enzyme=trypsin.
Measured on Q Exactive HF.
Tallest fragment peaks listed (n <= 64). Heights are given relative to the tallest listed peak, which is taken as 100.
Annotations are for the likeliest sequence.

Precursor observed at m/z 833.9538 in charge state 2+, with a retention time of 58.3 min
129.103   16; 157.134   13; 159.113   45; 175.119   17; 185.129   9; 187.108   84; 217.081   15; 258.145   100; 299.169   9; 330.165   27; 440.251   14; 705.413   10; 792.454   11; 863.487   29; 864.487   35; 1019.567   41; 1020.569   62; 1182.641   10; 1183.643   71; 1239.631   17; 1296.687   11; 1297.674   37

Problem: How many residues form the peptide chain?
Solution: Residue count: 17.

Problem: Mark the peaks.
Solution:
705.413,y7
792.454,y8
863.487,y9
1019.567,y11
1182.641,y12
1296.687,y13
187.108,b2
258.145,b3
129.103,y1-H2O
159.113,a2
157.134,int(AL-CO)
185.129,int(AL)

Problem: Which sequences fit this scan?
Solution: SVALNYGVASGVTTTVK - 0.99

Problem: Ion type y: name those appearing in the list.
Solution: y7, y8, y9, y11, y12 and y13.

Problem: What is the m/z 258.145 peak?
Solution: That's b3 at m/z 258.145, in other words the first 3 residues (SVA), charge 1+.